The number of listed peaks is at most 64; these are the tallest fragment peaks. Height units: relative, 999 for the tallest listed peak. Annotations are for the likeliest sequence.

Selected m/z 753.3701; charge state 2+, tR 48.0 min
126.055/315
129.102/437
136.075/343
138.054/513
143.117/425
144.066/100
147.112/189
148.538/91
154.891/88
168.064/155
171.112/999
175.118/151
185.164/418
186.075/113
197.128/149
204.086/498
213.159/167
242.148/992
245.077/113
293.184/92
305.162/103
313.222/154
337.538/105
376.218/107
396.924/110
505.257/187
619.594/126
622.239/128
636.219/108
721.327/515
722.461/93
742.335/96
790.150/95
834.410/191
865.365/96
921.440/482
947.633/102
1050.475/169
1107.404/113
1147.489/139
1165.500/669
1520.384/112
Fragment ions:
147.112 y1 +K
376.218 y3 +TQ
505.257 y4 +E
721.327 y6 +SE
834.410 y7 +L
921.440 y8 +S
1050.475 y9 +E
1165.500 y10 +D
171.112 b2 +LG
242.148 b3 +A
129.102 y1-18
1147.489 y10-18
143.117 a2
Possible identities:
#1 LGAVDESLSEETQK: 0.99
Modified residues: none
Calculated monoisotopic mass: 1504.7257 Da
Matched intensity: 53%
Bond coverage: 10 of 13
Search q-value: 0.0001
Protein's organism: Homo sapiens

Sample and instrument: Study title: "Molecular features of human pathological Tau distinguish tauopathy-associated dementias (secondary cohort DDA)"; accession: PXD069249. The sample under study is from Homo sapiens. Sample conditions: material: brain tissue, Brodmann area 39; extract: sarkosyl-insoluble fraction; clinical group: corticobasal degeneration. Peptides were generated by digestion with trypsin. Precursors were fragmented using HCD; instrument: Q Exactive HF.